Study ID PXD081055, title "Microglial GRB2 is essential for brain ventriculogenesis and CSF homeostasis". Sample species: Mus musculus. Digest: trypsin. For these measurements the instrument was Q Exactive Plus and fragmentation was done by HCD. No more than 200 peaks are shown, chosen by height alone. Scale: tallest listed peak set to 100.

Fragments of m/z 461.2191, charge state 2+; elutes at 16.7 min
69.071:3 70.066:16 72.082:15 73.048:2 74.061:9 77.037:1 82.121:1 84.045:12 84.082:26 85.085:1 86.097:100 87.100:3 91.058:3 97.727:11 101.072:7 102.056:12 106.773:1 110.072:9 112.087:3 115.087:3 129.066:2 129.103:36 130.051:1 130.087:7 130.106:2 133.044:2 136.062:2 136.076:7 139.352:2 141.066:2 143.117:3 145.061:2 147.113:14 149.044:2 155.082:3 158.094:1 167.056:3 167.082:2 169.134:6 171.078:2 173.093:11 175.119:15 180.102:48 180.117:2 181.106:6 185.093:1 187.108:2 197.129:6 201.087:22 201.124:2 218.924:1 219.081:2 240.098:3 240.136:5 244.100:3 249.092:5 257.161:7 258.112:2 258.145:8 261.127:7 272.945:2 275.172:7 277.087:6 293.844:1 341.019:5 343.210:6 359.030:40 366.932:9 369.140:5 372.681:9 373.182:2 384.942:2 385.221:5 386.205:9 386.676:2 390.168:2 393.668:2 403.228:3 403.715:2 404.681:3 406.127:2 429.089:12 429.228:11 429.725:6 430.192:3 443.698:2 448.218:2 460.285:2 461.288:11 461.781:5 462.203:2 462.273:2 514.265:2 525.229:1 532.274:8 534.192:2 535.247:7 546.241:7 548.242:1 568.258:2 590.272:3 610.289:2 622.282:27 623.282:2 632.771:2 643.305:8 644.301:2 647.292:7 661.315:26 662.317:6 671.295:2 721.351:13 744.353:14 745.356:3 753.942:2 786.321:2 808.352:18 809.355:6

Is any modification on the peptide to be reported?
Yes, the peptide has oxidation on M2.

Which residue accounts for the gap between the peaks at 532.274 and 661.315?
Here the gap is 129.041, a match for glutamate (E) with its residue mass of 129.043.

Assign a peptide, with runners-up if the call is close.
1. IM(+15.99)EEQQK [99%]

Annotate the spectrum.
84.045 -> imm E-H2O; 84.082 -> imm K-NH3; 85.085 -> imm K-NH3 M+1; 86.097 -> imm L/I; 87.100 -> imm L/I M+1; 101.072 -> imm Q; 102.056 -> imm E; 129.103 -> y1-H2O; 130.087 -> y1-NH3; 130.106 -> y1-H2O M+1; 147.113 -> y1; 197.129 -> b2-CH4SO; 257.161 -> y2-H2O; 258.145 -> y2-NH3; 261.127 -> b2; 275.172 -> y2; 372.681 -> y6-CH4SO++; 373.182 -> y6-CH4SO++ M+1; 385.221 -> y3-H2O; 386.205 -> y3-NH3; 390.168 -> b3; 403.228 -> y3; 404.681 -> y6++; 406.127 -> M(+15.99)EE internal; 514.265 -> y4-H2O; 532.274 -> y4; 643.305 -> y5-H2O; 661.315 -> y5; 662.317 -> y5 M+1; 744.353 -> y6-CH4SO; 745.356 -> y6-CH4SO M+1; 808.352 -> y6; 809.355 -> y6 M+1

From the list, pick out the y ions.
y1, y2, y3, y4, y5 and y6.

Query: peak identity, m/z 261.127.
At m/z 261.127: b2, corresponding to the first 2 residues (IM), charge 1+.